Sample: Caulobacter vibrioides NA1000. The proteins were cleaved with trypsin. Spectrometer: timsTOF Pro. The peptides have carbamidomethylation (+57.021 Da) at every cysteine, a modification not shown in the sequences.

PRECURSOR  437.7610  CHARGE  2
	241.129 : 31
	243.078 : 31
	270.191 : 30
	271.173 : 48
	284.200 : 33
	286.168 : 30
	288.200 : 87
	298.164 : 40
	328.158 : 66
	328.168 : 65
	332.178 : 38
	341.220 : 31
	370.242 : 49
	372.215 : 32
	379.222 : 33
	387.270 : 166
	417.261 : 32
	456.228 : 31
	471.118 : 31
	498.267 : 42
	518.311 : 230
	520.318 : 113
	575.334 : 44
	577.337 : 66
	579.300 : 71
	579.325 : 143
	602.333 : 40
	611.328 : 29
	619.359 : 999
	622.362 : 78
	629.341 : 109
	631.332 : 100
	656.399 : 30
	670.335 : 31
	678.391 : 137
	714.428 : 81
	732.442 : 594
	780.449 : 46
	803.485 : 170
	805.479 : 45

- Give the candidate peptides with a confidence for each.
  1. AALTMVLR [confident]

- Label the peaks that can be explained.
  288.20,y2
387.27,y3
518.31,y4
619.36,y5
732.44,y6
803.49,y7
270.19,y2-H2O
271.17,y2-NH3
370.24,y3-NH3
602.33,y5-NH3
714.43,y6-H2O

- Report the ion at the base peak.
  That peak, m/z 619.359, is y5: the last 5 residues (TMVLR), charge 1+.

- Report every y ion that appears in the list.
  y2, y3, y4, y5, y6 and y7.

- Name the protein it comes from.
  Probable branched-chain-amino-acid aminotransferase (CCNA_01818, A0A0H3CAD9), residues 69 to 76.

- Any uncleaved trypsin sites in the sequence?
  Missed sites: 0.